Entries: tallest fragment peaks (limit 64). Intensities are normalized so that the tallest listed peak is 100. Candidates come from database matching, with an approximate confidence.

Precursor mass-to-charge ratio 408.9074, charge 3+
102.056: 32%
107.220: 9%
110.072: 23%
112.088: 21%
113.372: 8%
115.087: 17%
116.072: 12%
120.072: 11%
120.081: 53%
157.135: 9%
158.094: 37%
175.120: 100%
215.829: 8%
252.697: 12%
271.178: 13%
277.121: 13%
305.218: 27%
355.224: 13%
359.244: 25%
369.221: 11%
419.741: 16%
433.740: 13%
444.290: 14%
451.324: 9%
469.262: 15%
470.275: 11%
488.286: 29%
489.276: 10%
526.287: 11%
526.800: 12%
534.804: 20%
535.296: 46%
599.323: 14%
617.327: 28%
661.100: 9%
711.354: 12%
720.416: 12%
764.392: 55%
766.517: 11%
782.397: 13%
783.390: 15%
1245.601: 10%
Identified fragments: 175.120 y1 +R; 359.244 y3 +AL; 488.286 y4 +E; 617.327 y5 +E; 764.392 y6 +F; 369.221 b3 2+ +(tmtpro)-RFE; 433.740 b4 2+ +E; 469.262 b5 2+ +A; 158.094 y1-NH3; 271.178 y2-NH3; 470.275 y4-H2O; 599.323 y5-H2O; 720.416 b3-NH3; 277.121 internal FE; 102.056 immonium E; 112.088 immonium R-NH3; 120.081 immonium F; 305.218 intact tag
Ranking:
* (tmtpro)-RFEEALR - confident, 99%
Modified residues: a TMTpro tag on the N-terminus
Calculated monoisotopic mass: 1223.6947 Da
Mass error: +4.6 ppm
Share of listed intensity explained: 61%
Protein's organism: Mus musculus
Order taken from the database: none

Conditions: The origin of the sample is Mus musculus. Digest: trypsin. Instrument for these spectra: Orbitrap Fusion Lumos.